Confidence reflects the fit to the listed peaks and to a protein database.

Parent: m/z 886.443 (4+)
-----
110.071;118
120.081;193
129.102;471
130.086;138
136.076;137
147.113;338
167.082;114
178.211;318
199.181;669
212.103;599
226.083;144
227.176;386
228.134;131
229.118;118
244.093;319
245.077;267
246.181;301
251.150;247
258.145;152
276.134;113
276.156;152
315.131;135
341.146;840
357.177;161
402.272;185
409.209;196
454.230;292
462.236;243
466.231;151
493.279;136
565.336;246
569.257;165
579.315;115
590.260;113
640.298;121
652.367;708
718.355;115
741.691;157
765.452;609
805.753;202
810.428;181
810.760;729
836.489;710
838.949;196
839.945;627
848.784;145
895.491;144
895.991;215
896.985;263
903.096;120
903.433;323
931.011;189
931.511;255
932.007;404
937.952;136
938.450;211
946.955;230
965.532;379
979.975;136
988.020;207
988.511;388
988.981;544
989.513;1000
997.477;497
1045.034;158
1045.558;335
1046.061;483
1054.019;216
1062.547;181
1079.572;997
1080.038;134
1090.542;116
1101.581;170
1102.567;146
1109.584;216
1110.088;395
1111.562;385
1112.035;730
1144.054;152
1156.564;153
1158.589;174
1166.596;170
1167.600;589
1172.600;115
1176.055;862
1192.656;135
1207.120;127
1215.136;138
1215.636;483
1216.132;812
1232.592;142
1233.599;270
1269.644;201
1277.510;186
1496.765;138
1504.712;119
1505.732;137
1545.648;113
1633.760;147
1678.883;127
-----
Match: TGVNM(+15.99)AKPVSYVFHGGSGSTIDEINEALSYGVVK - 99%
PTMs: oxidation on M5
Chemical formula: C156H244N40O52S
Calculated monoisotopic mass: 3541.7399 Da
Explained intensity: 32%
Measured neutral mass: 3541.743 Da
Order not fixed by the main ion series: T1-V3, N4-A6, P8-G18, D22-E23, G31-V32
Peak identities: 110.07 H immonium | 120.08 F immonium | 129.10 y1-18 | 130.09 y1-17 | 136.08 Y immonium | 147.11 y1 | 246.18 y2 | 258.15 b3 | 315.13 internal NEA | 357.18 internal EIN | 402.27 y4 | 565.34 y5 | 590.26 b6 | 652.37 y6 | 718.36 b7 | 765.45 y7 | 836.49 y8 | 903.10 b26(3+) | 903.43 b18(2+) | 937.95 b19-18(2+) | 938.45 b19-18(2+) isotope | 946.96 b19(2+) | 965.53 y9 | 997.48 b20(2+) | 1054.02 b21(2+) | 1062.55 y10-17 | 1079.57 y10 | 1176.06 b23(2+) | 1192.66 y11 | 1232.59 b24(2+)

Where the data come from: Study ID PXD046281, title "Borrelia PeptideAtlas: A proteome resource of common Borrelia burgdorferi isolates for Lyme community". The sample was obtained from Borreliella burgdorferi. Sample conditions: run type: fraction series; strain: B31-5A4; extract: total proteome, high pH reversed-phase fractionation; fraction: fraction 4.